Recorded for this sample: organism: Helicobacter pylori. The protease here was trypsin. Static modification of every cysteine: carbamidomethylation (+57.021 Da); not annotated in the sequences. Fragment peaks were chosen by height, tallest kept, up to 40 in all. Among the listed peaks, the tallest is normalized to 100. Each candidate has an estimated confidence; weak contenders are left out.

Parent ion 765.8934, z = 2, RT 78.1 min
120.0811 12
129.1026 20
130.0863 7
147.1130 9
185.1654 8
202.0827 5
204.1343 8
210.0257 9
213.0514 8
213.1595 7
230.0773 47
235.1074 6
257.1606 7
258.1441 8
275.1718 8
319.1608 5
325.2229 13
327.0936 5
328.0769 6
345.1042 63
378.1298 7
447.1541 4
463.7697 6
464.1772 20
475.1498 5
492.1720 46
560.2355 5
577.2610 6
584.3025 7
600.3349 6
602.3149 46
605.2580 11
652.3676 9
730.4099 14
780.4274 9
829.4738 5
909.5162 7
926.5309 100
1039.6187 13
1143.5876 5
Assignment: NDDFLPVKPTEQK (confidence 99%)
Mods: none; Molecular formula: C68H107N17O23; Calculated monoisotopic mass: 1529.7726 Da; Mass error: -0.2 ppm; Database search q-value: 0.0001; Source protein: Cell division protein FtsA (ftsA, A0AAE7TR08); Protein's organism: Helicobacter pylori; Neutral mass: 1529.772 Da
Peak assignments:
mz,ion
120.0811,Imm-F
129.1026,y1-H2O
130.0863,y1-NH3
147.1130,y1
202.0827,a2
213.0514,b2-NH3
230.0773,b2
257.1606,y2-H2O
258.1441,y2-NH3
275.1718,y2
325.2229,int PVK
327.0936,b3-H2O
328.0769,b3-NH3
345.1042,b3
378.1298,int DDF
463.7697,y8++
464.1772,a4
475.1498,b4-NH3
492.1720,b4
577.2610,a5
584.3025,y5-H2O
602.3149,y5
605.2580,b5
652.3676,int PVKPTE
730.4099,y6
829.4738,y7
926.5309,y8
1039.6187,y9